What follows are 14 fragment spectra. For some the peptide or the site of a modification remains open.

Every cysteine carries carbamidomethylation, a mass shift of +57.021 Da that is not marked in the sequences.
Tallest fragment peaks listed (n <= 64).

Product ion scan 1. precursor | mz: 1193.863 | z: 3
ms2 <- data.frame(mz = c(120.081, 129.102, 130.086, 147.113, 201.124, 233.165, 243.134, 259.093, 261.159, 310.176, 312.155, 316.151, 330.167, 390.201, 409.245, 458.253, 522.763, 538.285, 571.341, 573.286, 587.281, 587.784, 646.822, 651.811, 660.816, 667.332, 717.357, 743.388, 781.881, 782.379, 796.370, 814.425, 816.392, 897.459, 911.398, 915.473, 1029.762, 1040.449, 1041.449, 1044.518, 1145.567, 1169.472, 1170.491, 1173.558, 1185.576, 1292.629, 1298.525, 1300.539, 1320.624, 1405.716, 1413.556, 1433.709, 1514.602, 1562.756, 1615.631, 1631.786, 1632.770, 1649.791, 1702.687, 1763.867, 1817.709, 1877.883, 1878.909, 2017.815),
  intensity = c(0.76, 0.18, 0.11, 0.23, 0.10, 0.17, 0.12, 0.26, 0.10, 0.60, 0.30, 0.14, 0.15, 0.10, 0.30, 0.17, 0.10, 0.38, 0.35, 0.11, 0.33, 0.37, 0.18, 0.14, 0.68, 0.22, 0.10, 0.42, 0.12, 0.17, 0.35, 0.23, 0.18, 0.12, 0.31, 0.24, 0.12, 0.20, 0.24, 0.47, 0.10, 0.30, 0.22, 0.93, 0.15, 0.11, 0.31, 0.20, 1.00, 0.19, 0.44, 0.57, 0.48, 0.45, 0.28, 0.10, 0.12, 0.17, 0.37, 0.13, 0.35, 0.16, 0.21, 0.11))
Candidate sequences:
- MRGLLGDATEEFIESLDSTTDEEEDEEEVYK [99%]
Annotation: 147.113 = y1+; 310.176 = y2+; 409.245 = y3+; 538.285 = y4+; 667.332 = y5+; 796.370 = y6+; 911.398 = y7+; 1040.449 = y8+; 1169.472 = y9+; 1298.525 = y10+; 1413.556 = y11+; 1514.602 = y12+; 1615.631 = y13+; 1702.687 = y14+; 1817.709 = y15+; 2017.815 = y17+; 458.253 = b4+; 571.341 = b5+; 743.388 = b7+; 814.425 = b8+; 915.473 = b9+; 1044.518 = b10+; 522.763 = b10++; 1173.558 = b11+; 587.281 = b11++; 1320.624 = b12+; 660.816 = b12++; 1433.709 = b13+; 717.357 = b13++; 1562.756 = b14+; 781.881 = b14++; 1649.791 = b15+; 1877.883 = b17+; 129.102 = y1-H2O+; 130.086 = y1-NH3+; 897.459 = b9-H2O+; 651.811 = b12-H2O++; 1631.786 = b15-H2O+; 1632.770 = b15-NH3+; 816.392 = b15-H2O++; 1145.567 = a11+; 1292.629 = a12+; 1405.716 = a13+; 201.124 = internal-SL; 233.165 = internal-FI-CO; 243.134 = internal-IE; 259.093 = internal-EE; 261.159 = internal-FI; 312.155 = internal-IES-H2O; 316.151 = internal-SLD; 330.167 = internal-IES; 390.201 = internal-EFI; 120.081 = imm(F); 587.784 = b11++ isotope; 782.379 = b14++ isotope; 1041.449 = y8+ isotope

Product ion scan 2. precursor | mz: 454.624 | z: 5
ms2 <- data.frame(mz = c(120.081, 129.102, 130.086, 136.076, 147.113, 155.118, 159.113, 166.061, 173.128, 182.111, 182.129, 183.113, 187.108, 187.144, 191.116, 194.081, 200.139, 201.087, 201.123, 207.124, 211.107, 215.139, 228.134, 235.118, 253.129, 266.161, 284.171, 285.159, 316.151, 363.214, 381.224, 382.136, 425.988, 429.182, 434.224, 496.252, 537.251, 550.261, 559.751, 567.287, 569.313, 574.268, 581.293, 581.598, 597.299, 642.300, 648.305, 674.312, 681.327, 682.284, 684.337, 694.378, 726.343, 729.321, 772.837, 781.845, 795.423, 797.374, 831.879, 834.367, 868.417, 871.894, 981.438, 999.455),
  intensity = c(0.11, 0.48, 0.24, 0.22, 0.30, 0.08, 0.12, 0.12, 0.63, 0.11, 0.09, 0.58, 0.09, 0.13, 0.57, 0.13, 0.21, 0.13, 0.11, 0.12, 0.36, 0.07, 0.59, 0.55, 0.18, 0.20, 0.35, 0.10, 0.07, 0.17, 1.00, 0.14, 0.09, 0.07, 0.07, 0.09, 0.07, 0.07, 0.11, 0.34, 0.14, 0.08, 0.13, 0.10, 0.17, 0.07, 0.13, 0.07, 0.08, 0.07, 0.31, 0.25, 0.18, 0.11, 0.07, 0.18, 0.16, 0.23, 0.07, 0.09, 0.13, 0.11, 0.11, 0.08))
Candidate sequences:
- VQVSLDEHFSKMAAETDPHK [99%]
Annotation: 147.113 = y1+; 284.171 = y2+; 381.224 = y3+; 191.116 = y3++; 496.252 = y4+; 597.299 = y5+; 726.343 = y6+; 797.374 = y7+; 868.417 = y8+; 999.455 = y9+; 681.327 = y12++; 871.894 = y15++; 581.598 = y15+++; 648.305 = y17+++; 228.134 = b2+; 129.102 = y1-H2O+; 130.086 = y1-NH3+; 266.161 = y2-H2O+; 363.214 = y3-H2O+; 981.438 = y9-H2O+; 211.107 = b2-NH3+; 200.139 = a2+; 159.113 = internal-VS-CO; 173.128 = internal-SL-CO; 183.113 = internal-SL-H2O; 187.108 = internal-VS; 201.087 = internal-AE; 201.123 = internal-SL; 207.124 = internal-PH-CO; 235.118 = internal-PH; 316.151 = internal-SLD; 382.136 = internal-DEH; 120.081 = imm(F)

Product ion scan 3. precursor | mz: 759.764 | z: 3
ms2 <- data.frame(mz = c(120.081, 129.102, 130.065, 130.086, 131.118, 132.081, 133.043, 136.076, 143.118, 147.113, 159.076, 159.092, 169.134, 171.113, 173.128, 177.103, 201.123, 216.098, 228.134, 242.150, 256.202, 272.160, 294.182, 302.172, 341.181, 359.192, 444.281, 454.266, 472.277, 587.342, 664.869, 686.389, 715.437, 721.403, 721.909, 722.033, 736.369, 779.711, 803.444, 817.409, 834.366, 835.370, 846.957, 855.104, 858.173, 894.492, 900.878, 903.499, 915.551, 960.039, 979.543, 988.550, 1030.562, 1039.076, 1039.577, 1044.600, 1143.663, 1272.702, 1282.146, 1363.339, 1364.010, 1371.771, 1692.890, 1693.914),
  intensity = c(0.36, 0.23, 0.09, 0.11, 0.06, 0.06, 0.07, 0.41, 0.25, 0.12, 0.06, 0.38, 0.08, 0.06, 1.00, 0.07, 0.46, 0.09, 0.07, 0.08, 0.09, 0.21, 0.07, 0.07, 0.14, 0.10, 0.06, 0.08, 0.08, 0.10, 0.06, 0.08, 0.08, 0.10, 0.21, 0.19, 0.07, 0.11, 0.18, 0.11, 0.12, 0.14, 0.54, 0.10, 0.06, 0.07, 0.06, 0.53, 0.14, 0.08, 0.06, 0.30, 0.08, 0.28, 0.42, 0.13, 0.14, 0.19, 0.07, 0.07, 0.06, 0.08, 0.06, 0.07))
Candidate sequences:
- SLTGLLSSFVEVESIKRHFK [90%]
Annotation: 147.113 = y1+; 294.182 = y2+; 587.342 = y4+; 715.437 = y5+; 915.551 = y7+; 1044.600 = y8+; 1143.663 = y9+; 1272.702 = y10+; 1371.771 = y11+; 686.389 = y11++; 803.444 = y13++; 846.957 = y14++; 903.499 = y15++; 960.039 = y16++; 988.550 = y17++; 1039.076 = y18++; 201.123 = b2+; 302.172 = b3+; 359.192 = b4+; 472.277 = b5+; 129.102 = y1-H2O+; 130.086 = y1-NH3+; 894.492 = y15-H2O++; 979.543 = y17-H2O++; 1030.562 = y18-NH3++; 341.181 = b4-H2O+; 454.266 = b5-H2O+; 173.128 = a2+; 444.281 = a5+; 143.118 = internal-GL-CO; 159.076 = internal-TG; 171.113 = internal-GL; 272.160 = internal-LTG; 120.081 = imm(F); 1039.577 = y18++ isotope

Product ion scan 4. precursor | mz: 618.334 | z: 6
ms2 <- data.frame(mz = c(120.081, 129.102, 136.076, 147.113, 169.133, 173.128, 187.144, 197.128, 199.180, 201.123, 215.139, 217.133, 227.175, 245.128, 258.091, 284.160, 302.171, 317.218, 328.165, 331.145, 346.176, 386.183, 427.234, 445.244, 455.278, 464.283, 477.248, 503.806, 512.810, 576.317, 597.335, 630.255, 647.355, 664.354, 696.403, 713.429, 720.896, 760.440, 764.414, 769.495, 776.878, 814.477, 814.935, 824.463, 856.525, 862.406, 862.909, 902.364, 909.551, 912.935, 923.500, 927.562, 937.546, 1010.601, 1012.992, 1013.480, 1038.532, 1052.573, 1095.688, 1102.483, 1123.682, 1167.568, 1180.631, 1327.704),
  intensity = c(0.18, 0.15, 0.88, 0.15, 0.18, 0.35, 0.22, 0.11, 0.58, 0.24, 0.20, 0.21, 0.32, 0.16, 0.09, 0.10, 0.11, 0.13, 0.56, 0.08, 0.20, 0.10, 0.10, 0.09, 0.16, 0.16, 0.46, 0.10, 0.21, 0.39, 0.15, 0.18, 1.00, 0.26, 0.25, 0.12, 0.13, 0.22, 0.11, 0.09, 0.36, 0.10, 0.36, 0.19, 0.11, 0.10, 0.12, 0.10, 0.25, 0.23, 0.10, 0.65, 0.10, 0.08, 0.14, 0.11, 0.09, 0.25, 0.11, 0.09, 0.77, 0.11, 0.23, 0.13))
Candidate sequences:
- LTLTRLASAPVPFTVLSLTGNPCKEDYLAVCGLK [99%]
Annotation: 147.113 = y1+; 317.218 = y3+; 477.248 = y4+; 576.317 = y5+; 647.355 = y6+; 760.440 = y7+; 923.500 = y8+; 1038.532 = y9+; 1167.568 = y10+; 776.878 = y13++; 862.406 = y15++; 912.935 = y16++; 1012.992 = y18++; 215.139 = b2+; 769.495 = b7+; 856.525 = b8+; 927.562 = b9+; 464.283 = b9++; 512.810 = b10++; 1123.682 = b11+; 129.102 = y1-H2O+; 197.128 = b2-H2O+; 909.551 = b9-H2O+; 455.278 = b9-H2O++; 503.806 = b10-H2O++; 187.144 = a2+; 1095.688 = a11+; 173.128 = internal-TV-CO; 201.123 = internal-TV; 217.133 = internal-PF-CO; 245.128 = internal-PF; 258.091 = internal-PC; 284.160 = internal-SLT-H2O; 302.171 = internal-SLT; 328.165 = internal-PFT-H2O; 331.145 = internal-AVC; 346.176 = internal-PFT; 386.183 = internal-PCK; 445.244 = internal-VPFT; 630.255 = internal-PCKED; 120.081 = imm(F); 136.076 = imm(Y); 862.909 = y15++ isotope

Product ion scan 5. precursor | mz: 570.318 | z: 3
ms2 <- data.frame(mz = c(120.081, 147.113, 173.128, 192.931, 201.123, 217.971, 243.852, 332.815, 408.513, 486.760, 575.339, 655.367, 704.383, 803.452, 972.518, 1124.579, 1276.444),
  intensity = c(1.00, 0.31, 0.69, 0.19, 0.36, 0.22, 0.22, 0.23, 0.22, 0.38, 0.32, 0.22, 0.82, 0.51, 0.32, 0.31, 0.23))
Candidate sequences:
- SLTGLLSSFVEVESIK [90%]
Annotation: 147.113 = y1+; 575.339 = y5+; 704.383 = y6+; 803.452 = y7+; 1124.579 = y10+; 201.123 = b2+; 173.128 = a2+; 120.081 = imm(F)

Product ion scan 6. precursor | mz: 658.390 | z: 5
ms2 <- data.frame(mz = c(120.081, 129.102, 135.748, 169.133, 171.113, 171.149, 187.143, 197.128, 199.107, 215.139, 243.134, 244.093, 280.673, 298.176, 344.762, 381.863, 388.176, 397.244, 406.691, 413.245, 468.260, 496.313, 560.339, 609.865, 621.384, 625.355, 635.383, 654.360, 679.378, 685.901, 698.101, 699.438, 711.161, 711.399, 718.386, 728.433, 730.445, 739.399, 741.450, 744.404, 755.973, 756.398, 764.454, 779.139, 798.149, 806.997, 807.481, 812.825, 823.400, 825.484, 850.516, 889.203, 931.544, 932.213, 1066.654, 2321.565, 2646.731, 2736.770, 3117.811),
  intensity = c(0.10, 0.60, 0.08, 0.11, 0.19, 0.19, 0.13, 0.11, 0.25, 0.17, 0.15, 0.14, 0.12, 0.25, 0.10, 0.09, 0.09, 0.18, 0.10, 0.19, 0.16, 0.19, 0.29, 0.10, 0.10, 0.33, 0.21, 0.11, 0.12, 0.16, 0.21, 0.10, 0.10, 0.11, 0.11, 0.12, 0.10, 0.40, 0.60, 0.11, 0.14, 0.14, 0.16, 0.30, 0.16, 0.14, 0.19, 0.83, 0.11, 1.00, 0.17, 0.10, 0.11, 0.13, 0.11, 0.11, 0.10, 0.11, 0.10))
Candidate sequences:
- TPVVVENITLMCLRILQKLIKPPAPTSKK [90%]
Annotation: 560.339 = y5+; 280.673 = y5++; 728.433 = y7+; 825.484 = y8+; 413.245 = y8++; 1066.654 = y10+; 741.450 = y19+++; 812.825 = y21+++; 850.516 = y22+++; 931.544 = y24+++; 199.107 = b2+; 298.176 = b3+; 397.244 = b4+; 496.313 = b5+; 625.355 = b6+; 739.399 = b7+; 129.102 = y1-H2O+; 711.399 = y7-NH3+; 171.113 = a2+; 169.133 = internal-PV-CO; 187.143 = internal-IT-CO; 197.128 = internal-PV; 215.139 = internal-IT; 244.093 = internal-EN

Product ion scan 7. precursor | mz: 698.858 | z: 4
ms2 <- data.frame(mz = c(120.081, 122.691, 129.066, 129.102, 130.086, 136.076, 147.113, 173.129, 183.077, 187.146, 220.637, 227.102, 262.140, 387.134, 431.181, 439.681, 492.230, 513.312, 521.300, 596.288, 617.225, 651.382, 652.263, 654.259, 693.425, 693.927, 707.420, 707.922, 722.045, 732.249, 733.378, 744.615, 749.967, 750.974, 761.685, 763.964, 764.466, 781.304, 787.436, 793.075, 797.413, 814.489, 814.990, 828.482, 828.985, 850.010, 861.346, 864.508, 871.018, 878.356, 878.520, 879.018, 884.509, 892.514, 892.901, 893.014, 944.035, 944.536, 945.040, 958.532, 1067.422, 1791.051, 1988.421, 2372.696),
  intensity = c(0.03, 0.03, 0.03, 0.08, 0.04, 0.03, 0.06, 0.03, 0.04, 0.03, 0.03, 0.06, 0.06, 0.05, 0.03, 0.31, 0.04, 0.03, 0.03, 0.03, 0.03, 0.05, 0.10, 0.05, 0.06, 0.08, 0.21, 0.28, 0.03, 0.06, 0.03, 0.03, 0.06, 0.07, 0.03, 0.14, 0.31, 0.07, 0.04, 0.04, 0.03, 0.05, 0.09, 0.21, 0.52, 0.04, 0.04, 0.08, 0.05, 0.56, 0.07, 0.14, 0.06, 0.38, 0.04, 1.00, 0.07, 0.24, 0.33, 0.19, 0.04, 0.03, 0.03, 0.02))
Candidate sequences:
- SIRGVLTQFRAALLEAGMPECTEDK [90%]
Annotation: 147.113 = y1+; 262.140 = y2+; 492.230 = y4+; 652.263 = y5+; 781.304 = y6+; 878.356 = y7+; 439.681 = y7++; 513.312 = b5+; 707.420 = b13++; 763.964 = b14++; 828.482 = b15++; 892.514 = b17++; 129.102 = y1-H2O+; 130.086 = y1-NH3+; 173.129 = a2+; 387.134 = internal-PEC; 617.225 = internal-PECTE; 732.249 = internal-PECTED; 120.081 = imm(F); 707.922 = b13++ isotope

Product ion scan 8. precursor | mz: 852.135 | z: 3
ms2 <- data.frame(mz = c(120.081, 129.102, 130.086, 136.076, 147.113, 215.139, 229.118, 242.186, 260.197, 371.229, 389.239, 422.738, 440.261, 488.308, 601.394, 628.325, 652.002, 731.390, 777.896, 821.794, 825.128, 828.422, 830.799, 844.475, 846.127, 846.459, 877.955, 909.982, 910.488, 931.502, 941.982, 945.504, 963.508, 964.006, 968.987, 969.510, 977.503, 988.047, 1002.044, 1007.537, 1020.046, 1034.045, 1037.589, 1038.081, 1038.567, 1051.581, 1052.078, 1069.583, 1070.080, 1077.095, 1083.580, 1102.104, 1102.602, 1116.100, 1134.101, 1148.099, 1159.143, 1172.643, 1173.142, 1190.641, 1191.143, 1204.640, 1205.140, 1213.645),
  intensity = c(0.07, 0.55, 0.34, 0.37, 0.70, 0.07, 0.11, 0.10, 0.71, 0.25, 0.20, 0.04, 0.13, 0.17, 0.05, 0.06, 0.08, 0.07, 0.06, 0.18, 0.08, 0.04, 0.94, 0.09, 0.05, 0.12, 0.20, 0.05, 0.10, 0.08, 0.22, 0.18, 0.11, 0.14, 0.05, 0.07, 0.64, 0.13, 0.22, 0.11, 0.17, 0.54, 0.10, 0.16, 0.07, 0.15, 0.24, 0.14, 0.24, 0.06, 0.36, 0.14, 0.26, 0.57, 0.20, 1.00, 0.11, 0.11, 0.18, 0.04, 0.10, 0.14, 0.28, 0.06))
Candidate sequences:
- M(+15.99)VRTINLYYNNRTVQAIVELK [99%]
Annotation: 147.113 = y1+; 260.197 = y2+; 389.239 = y3+; 488.308 = y4+; 601.394 = y5+; 731.390 = b6+; 844.475 = b7+; 422.738 = b7++; 1007.537 = b8+; 777.896 = b12++; 828.422 = b13++; 877.955 = b14++; 941.982 = b15++; 977.503 = b16++; 1034.045 = b17++; 1083.580 = b18++; 1148.099 = b19++; 1204.640 = b20++; 129.102 = y1-H2O+; 130.086 = y1-NH3+; 242.186 = y2-H2O+; 371.229 = y3-H2O+; 440.261 = b4-CH4SO+; 968.987 = b16-NH3++; 830.799 = prec-CH4SO+++; 846.127 = prec-H2O+++; 846.459 = prec-NH3+++; 215.139 = internal-TI; 229.118 = internal-VE; 136.076 = imm(Y); 1205.140 = b20++ isotope

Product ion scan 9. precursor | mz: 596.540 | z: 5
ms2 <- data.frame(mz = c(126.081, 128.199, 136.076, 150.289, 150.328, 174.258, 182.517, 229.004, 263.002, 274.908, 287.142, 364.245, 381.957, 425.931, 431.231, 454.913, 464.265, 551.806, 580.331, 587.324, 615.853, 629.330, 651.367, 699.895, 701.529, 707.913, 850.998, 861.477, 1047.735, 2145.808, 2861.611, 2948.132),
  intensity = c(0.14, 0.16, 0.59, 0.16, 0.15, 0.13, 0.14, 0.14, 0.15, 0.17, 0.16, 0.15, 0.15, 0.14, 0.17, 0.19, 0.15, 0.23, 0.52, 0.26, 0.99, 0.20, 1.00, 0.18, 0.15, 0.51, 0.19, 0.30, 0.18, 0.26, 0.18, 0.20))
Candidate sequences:
- LVKYDELYAALTALLAAGSQLDTVRRK [60%]
Annotation: 580.331 = y10++; 615.853 = y11++; 651.367 = y12++; 707.913 = y13++; 861.477 = b7+; 431.231 = b7++; 136.076 = imm(Y)

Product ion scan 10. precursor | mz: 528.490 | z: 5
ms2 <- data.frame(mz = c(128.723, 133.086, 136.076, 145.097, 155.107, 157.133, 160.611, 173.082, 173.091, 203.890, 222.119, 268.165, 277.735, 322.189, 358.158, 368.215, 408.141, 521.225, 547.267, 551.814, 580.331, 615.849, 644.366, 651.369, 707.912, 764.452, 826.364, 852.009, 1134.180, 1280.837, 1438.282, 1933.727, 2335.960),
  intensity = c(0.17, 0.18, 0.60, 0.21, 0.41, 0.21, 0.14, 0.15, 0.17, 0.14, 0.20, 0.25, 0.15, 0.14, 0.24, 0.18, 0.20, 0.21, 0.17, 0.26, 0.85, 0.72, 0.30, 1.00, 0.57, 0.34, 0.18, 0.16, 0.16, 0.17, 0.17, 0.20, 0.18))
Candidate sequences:
- YDELYAALTALLAAGSQLDTVRRK [90%]
Annotation: 368.215 = y9+++; 580.331 = y10++; 615.849 = y11++; 651.369 = y12++; 707.912 = y13++; 764.452 = y14++; 408.141 = b3+; 521.225 = b4+; 826.364 = b7+; 145.097 = internal-TA-CO; 173.091 = internal-TA; 358.158 = internal-DEL; 136.076 = imm(Y)

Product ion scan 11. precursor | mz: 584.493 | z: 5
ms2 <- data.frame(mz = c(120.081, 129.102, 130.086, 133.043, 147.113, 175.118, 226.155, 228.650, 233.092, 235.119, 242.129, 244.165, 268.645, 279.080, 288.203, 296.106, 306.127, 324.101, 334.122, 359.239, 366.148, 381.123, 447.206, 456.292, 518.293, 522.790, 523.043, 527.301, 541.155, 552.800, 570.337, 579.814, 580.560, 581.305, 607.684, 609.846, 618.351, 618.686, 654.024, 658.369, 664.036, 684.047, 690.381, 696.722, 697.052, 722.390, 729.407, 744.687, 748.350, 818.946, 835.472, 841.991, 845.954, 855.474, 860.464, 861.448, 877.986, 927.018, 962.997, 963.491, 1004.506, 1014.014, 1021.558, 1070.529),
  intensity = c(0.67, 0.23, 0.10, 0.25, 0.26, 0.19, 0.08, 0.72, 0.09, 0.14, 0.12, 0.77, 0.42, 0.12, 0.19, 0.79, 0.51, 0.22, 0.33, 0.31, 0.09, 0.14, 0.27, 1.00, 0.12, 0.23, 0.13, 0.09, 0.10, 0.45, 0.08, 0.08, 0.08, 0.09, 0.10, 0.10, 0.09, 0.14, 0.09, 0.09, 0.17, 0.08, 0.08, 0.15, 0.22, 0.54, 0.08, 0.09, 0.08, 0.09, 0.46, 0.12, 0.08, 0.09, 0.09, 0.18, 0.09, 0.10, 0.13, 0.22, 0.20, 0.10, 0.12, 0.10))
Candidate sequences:
- CYGCASAVTEHCITLLRALATNPALR [90%]
Annotation: 175.118 = y1+; 288.203 = y2+; 359.239 = y3+; 456.292 = y4+; 228.650 = y4++; 570.337 = y5+; 841.991 = y15++; 684.047 = y18+++; 324.101 = b2+; 381.123 = b3+; 541.155 = b4+; 133.043 = a1+; 296.106 = a2+

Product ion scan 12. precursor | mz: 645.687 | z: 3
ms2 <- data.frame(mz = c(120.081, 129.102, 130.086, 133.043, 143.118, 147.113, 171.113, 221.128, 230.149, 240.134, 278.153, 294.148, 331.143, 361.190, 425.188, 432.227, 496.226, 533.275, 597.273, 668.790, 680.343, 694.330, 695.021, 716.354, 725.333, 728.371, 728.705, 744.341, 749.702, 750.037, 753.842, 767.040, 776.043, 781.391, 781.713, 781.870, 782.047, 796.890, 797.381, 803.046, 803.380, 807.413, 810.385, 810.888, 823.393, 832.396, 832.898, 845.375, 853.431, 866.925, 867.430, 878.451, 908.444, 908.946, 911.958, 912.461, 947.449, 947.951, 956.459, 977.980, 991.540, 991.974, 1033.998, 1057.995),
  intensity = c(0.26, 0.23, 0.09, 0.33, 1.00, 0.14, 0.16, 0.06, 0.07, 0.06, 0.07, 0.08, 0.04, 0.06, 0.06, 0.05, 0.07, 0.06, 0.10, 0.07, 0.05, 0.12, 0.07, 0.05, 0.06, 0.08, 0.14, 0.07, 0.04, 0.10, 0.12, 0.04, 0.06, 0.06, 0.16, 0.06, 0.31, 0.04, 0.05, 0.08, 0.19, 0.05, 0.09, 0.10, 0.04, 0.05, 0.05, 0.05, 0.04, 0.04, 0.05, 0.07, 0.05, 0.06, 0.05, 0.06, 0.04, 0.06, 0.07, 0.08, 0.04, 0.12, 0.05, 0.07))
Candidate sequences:
- EKLQGFAAVLAIGSSRCK [90%]
Annotation: 147.113 = y1+; 694.330 = y6+; 807.413 = y7+; 878.451 = y8+; 991.540 = y9+; 129.102 = y1-H2O+; 130.086 = y1-NH3+; 240.134 = b2-H2O+; 230.149 = a2+; 120.081 = imm(F); 133.043 = imm(C(cam))

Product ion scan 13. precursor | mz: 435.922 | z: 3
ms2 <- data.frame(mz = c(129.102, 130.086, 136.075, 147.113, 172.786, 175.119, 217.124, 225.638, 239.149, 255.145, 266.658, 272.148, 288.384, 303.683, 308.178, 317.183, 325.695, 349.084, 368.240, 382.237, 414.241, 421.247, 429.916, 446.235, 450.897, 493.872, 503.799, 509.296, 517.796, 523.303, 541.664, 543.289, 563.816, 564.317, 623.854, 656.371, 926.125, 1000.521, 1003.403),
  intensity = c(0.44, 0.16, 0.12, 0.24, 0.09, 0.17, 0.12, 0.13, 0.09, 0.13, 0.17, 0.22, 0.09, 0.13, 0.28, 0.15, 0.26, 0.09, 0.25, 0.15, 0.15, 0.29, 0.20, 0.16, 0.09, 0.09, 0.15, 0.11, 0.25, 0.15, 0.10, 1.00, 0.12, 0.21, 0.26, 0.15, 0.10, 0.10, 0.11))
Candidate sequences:
- RRHVTLPSSPR [95%]
Annotation: 175.119 = y1+; 446.235 = y4+; 543.289 = y5+; 272.148 = y5++; 656.371 = y6+; 225.638 = b3++; 325.695 = b5++; 382.237 = b6++; 517.796 = b9++; 255.145 = y2-NH3+; 217.124 = b3-NH3++; 266.658 = b4-NH3++; 317.183 = b5-NH3++; 429.916 = prec-H2O+++

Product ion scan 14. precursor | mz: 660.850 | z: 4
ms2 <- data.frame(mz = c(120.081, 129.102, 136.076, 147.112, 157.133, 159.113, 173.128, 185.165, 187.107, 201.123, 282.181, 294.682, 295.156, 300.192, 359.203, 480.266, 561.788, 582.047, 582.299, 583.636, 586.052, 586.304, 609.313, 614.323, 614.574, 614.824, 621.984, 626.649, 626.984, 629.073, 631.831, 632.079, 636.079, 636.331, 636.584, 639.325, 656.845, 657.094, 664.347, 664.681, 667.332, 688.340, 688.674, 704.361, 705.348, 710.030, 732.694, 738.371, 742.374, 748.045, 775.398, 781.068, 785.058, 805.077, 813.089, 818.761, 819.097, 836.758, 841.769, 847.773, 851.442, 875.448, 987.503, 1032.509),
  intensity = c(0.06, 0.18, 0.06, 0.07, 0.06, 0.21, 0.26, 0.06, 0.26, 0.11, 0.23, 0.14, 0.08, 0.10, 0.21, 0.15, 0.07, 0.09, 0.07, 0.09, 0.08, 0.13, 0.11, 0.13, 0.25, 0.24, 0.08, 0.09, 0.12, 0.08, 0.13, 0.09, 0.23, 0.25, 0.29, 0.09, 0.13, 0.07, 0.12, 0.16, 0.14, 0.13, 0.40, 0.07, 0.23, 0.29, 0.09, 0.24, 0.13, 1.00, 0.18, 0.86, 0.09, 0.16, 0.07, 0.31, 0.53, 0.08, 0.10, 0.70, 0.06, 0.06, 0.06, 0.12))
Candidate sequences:
- VSIVNHLEFLRDEELEERREK [98%]
Annotation: 147.112 = y1+; 294.682 = y4++; 359.203 = y5++; 480.266 = y7++; 609.313 = y9++; 583.636 = y13+++; 626.649 = y14+++; 664.347 = y15+++; 710.030 = y16+++; 748.045 = y17+++; 781.068 = y18+++; 586.052 = y18++++; 818.761 = y19+++; 614.323 = y19++++; 847.773 = y20+++; 636.079 = y20++++; 187.107 = b2+; 300.192 = b3+; 129.102 = y1-H2O+; 987.503 = y15-NH3++; 282.181 = b3-H2O+; 159.113 = a2+; 173.128 = internal-SI-CO; 201.123 = internal-SI; 120.081 = imm(F); 586.304 = y18++++ isotope; 614.574 = y19++++ isotope; 614.824 = y19++++ 2nd isotope; 626.984 = y14+++ isotope; 636.331 = y20++++ isotope; 636.584 = y20++++ 2nd isotope; 664.681 = y15+++ isotope; 819.097 = y19+++ isotope

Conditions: Proteolytic enzyme: trypsin. Instrument and fragmentation method: Orbitrap Exploris 480, HCD.